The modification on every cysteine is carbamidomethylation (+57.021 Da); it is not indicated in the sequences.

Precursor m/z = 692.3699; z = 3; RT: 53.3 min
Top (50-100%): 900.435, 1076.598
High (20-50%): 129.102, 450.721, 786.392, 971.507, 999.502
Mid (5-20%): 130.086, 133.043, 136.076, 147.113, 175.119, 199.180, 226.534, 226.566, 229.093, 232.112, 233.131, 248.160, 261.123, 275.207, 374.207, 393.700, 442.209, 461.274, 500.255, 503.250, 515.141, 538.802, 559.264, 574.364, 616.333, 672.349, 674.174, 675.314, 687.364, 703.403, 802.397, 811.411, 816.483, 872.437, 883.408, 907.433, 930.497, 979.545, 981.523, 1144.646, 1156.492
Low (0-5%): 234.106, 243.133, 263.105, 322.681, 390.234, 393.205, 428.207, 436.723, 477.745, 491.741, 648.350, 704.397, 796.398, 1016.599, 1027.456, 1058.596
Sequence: IRCEINNVPYIEIADKK - almost certain, 99%
Calculated monoisotopic mass: 2074.0881 Da
Precursor error: -0.1 ppm
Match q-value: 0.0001
Protein: Ribosomal protein HS6-type (S12/L30/L7a) (Ferpe_0899, H9UBW8)
Stretches of unproven order: I1-E4, E12-I13
What each peak is:
mz,ion
129.102,y1-H2O+
130.086,y1-NH3+
133.043,imm(C(cam))
136.076,imm(Y)
147.113,y1+
229.093,internal NN
243.133,internal EI
261.123,internal PY
275.207,y2+
374.207,internal PYI
390.234,y3+
393.700,b6++
442.209,b7-NH3++
450.721,b7++
461.274,y4+
491.741,b8-NH3++
500.255,b8++
503.250,internal PYIE
538.802,y9++
559.264,b4+
616.333,internal PYIEI
672.349,b5+
703.403,y6+
786.392,b6+
816.483,y7+
872.437,a7+
883.408,b7-NH3+
900.435,b7+
971.507,a8+
979.545,y8+
999.502,b8+
1058.596,y9-H2O+
1076.598,y9+

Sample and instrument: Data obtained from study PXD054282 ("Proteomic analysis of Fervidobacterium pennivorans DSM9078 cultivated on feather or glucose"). Source species: Fervidobacterium pennivorans DSM 9078. The sample: strain: DSM 9078; genome: CP003260. Cleaved with trypsin. MS instrument: Orbitrap Exploris 480.